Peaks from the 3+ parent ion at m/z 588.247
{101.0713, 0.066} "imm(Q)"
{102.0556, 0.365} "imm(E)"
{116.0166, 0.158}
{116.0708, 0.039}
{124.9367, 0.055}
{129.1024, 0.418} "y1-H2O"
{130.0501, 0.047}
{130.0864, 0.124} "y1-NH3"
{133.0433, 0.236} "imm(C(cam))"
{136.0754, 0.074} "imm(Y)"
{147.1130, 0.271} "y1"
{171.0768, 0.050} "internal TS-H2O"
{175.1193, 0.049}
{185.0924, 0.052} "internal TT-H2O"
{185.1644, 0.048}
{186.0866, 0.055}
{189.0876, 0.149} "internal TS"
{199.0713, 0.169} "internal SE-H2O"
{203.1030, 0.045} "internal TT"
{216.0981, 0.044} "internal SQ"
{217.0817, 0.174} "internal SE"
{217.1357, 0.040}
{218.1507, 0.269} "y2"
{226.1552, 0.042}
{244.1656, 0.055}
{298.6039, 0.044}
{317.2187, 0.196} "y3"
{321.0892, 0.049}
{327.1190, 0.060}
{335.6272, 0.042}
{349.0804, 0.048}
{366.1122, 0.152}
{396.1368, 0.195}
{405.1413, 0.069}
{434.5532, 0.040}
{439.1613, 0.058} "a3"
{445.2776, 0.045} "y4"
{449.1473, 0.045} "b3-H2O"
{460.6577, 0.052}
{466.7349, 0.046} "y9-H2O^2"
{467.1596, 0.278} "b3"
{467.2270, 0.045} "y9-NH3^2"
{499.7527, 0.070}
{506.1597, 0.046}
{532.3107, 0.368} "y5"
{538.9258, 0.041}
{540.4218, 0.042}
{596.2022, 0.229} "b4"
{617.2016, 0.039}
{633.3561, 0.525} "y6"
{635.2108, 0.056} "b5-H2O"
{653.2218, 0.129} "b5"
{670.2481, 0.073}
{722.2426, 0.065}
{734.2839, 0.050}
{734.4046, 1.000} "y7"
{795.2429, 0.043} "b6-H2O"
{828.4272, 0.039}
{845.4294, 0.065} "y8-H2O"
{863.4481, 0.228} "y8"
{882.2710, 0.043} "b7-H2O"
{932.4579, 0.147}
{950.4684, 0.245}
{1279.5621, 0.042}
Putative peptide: [Acetyl]-C[Carbamidomethyl]TYEGC[Carbamidomethyl]SETTSQVAK
Chance of being right: 0.98
Could also be: -
Precursor neutral mass: 1761.719 Da

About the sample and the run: The sample material stems from Homo sapiens. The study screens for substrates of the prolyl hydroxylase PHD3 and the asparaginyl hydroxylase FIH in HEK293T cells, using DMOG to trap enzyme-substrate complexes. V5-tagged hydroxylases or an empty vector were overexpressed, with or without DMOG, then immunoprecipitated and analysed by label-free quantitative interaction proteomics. Recorded for this sample: strain: HEK293T; medium: DMEM with 10% fetal calf serum and 2 mM glutamine; method: Q Exactive, HCD, label-free. Fragmentation | HCD.